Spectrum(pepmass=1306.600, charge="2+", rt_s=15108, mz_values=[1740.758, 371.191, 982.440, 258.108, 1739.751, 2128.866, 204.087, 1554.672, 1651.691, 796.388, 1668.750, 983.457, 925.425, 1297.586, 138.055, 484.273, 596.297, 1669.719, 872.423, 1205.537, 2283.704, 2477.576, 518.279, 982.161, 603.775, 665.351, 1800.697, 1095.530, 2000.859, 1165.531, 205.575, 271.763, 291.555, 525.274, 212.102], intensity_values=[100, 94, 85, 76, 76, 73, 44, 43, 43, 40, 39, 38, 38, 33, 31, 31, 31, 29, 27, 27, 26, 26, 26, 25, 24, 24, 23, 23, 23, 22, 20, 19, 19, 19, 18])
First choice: QELIEC[Carbamidomethyl]VANSDEQLGEMFLEEK with an M+1 precursor
Conf.: fair, 80%
Other contenders: QELIEC[Carbamidomethyl]VAN[Deamidated]SDEQLGEMFLEEK (speculative, 10%)
What each peak is under the best match:
mz,ion
518.28,y4
665.35,y5
796.39,y6
925.43,y7
982.44,y8
1095.53,y9
1554.67,y13
1668.75,y14
1739.75,y15
258.11,b2
371.19,b3
484.27,b4
872.42,b7
1651.69,y14-NH3
596.30,b5-NH3
1669.72,b15-NH3
1297.59,prec-NH3 2+
1740.76,y15 isotope

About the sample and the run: The sample was taken from Homo sapiens. Experimental condition: fraction: 01. Enzymatic digestion was performed using trypsin. Fragmentation = HCD.